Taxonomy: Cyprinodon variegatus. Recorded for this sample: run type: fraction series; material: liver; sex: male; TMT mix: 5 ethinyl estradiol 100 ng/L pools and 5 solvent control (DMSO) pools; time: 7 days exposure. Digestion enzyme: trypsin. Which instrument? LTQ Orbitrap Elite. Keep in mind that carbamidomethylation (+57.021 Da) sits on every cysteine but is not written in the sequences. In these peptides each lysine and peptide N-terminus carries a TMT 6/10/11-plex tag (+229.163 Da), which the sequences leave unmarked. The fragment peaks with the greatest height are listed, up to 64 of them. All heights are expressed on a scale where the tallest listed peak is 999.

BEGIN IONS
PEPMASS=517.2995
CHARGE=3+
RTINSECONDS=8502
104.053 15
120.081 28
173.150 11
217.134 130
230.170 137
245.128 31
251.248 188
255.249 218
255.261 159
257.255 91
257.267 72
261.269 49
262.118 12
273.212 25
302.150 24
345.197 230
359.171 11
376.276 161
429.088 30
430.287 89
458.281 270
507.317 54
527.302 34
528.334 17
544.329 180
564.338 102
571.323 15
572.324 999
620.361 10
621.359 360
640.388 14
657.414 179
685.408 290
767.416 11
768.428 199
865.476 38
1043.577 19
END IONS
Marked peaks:
m/z 572.324: b3
m/z 621.359: y4
m/z 685.408: b4
m/z 458.281: b2
m/z 345.197: b1
m/z 768.428: y5
m/z 544.329: a3
m/z 657.414: a4
m/z 376.276: y1
m/z 230.170: tag ion
m/z 217.134: int PF-CO
m/z 564.338: y3
m/z 430.287: a2
m/z 507.317: y2
m/z 865.476: y6
m/z 245.128: int PF
m/z 120.081: imm. F
m/z 302.150: int PFG
m/z 1043.577: b8
m/z 104.053: imm. M
m/z 262.118: int FGG
m/z 359.171: int PFGG
Possible identities:
- DLNLPFGGMK: very high
Elemental formula: C65[13C]8H118N14[15N]2O18S
Monoisotopic mass: 1548.8740 Da
Mass error: +1.7 ppm
Share of listed intensity explained: 79%
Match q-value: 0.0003
Species: Cyprinodon variegatus
Neutral mass: 1548.877 Da
Stretches of unproven order: none